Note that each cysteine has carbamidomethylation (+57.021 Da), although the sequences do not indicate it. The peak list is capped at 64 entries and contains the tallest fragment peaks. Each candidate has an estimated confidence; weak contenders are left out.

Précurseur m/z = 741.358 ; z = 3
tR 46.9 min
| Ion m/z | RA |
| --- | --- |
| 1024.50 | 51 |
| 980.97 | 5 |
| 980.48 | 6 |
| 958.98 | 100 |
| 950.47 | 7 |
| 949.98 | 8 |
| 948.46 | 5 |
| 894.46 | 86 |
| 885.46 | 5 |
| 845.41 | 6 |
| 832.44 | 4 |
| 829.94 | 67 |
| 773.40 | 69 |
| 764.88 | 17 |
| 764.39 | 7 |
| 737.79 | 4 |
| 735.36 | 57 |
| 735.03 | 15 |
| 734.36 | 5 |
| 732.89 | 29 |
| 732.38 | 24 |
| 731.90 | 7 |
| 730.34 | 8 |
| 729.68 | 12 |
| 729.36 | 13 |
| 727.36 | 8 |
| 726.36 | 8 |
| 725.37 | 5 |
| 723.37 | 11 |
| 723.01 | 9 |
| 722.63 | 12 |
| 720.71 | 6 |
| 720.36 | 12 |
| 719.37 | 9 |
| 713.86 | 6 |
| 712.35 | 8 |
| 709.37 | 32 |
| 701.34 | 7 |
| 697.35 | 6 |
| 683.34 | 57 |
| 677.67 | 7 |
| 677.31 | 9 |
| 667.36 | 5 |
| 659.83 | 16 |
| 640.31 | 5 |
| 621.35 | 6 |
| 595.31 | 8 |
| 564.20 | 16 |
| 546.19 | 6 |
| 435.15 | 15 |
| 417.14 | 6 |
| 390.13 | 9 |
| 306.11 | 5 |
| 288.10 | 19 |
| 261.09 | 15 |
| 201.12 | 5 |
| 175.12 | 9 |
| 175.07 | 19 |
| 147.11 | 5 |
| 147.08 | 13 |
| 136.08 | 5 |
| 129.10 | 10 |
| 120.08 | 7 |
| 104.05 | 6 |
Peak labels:
ion	m/z
y1	175.12
y7	948.46
y9(2+)	595.31
y10(2+)	659.83
y11(2+)	709.37
y12(2+)	773.40
y13(2+)	829.94
y14(2+)	894.46
y15(2+)	958.98
y16(2+)	1024.50
y16(3+)	683.34
y17(3+)	712.35
b2	175.07
b3	306.11
b4	435.15
b5	564.20
y12-H2O(2+)	764.39
y12-NH3(2+)	764.88
y14-H2O(2+)	885.46
y15-H2O(2+)	949.98
y15-NH3(2+)	950.47
b3-H2O	288.10
b4-H2O	417.14
b5-H2O	546.19
a2	147.08
precursor-H2O(3+)	735.36
int(ME)	261.09
int(MEE)	390.13
imm. M	104.05
Possible sequences:
1. SSMEEIQVELQCADLWKR | 0.99
Modifications: only the fixed ones
Formula: C94H152N26O32S2
Neutral mass: 2221.052 Da
Order not fixed by the main ion series: L10-Q11, C12-K17

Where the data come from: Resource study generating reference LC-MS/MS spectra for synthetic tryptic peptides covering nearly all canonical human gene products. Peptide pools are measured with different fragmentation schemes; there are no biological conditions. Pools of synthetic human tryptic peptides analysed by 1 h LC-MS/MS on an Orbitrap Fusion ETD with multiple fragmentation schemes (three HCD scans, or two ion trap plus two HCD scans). Experimental condition: run type: standard. Fragmentation method: HCD. No biological sample was used; the peptides were synthesised.